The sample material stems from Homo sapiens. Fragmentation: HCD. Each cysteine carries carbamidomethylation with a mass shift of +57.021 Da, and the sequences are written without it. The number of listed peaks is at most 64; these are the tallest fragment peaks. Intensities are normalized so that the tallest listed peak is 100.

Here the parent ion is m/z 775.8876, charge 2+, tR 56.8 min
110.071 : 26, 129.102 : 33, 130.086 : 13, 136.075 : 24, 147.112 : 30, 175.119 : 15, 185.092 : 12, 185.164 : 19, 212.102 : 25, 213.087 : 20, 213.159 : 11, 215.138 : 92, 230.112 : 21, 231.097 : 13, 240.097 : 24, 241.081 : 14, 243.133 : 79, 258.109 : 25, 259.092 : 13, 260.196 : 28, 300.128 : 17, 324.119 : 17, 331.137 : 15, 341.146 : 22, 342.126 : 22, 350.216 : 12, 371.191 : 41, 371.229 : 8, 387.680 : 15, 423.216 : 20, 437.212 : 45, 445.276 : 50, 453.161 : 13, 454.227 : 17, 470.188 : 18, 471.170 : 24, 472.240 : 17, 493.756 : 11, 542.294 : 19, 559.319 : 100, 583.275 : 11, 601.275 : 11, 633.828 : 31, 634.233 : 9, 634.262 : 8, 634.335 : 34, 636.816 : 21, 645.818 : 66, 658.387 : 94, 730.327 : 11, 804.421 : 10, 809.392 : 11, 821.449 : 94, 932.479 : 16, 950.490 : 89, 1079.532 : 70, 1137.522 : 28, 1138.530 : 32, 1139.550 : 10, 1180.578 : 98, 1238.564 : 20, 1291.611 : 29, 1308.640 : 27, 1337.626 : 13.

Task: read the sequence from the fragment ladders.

Precursor: m/z 775.8876; charge: 2+; neutral mass: 1549.761 Da.

Here is the y series, read from the C-terminus and starting from water plus a proton (19.018):
y1 147.112: +128.094 = K
y2 260.196: +113.084 = L/I
y4 445.276: +185.080 = a gap that could be A + N, or G + Q
y5 559.319: +114.043 = N
y6 658.387: +99.068 = V
y7 821.449: +163.062 = Y
y8 950.490: +129.041 = E
y9 1079.532: +129.042 = E
y10 1180.578: +101.046 = T
y11 1308.640: +128.062 = Q
Step from the last y ion to MH+: 242.13 = a gap that could be E + L/I, or K + N

b ions: N-terminus first, starting mass one proton (1.007):
b2 243.133: +242.126 = a gap that could be E + L/I, or K + N
b3 371.191: +128.058 = Q
b4 472.240: +101.049 = T
b5 601.275: +129.035 = E
b6 730.327: +129.052 = E

Sequence with mass gaps: [gap 242.126]QTEEYVN[gap 185.080]LK. Leu and Ile weigh the same, so both are written L.

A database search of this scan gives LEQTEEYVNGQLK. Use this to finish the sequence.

Gap 242.126 -> LE (242.127)
Gap 185.080 -> GQ (185.080)
The peptide's calculated mass is 1549.762 Da.

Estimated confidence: 99%
Labelled peaks:
147.11 → y1
260.20 → y2
445.28 → y4
559.32 → y5
658.39 → y6
821.45 → y7
950.49 → y8
1079.53 → y9
1180.58 → y10
1308.64 → y11
243.13 → b2
371.19 → b3
472.24 → b4
601.28 → b5
730.33 → b6
129.10 → y1-H2O
130.09 → y1-NH3
371.23 → y3-NH3
542.29 → y5-NH3
804.42 → y7-NH3
932.48 → y8-H2O
1291.61 → y11-NH3
645.82 → y11-H2O++
454.23 → b4-H2O
583.28 → b5-H2O
215.14 → a2
212.10 → internal QT-H2O
213.09 → internal TE-H2O
230.11 → internal QT
231.10 → internal TE
240.10 → internal EQ-H2O
241.08 → internal EE-H2O
258.11 → internal EQ
259.09 → internal EE
300.13 → internal NGQ
136.08 → Y immonium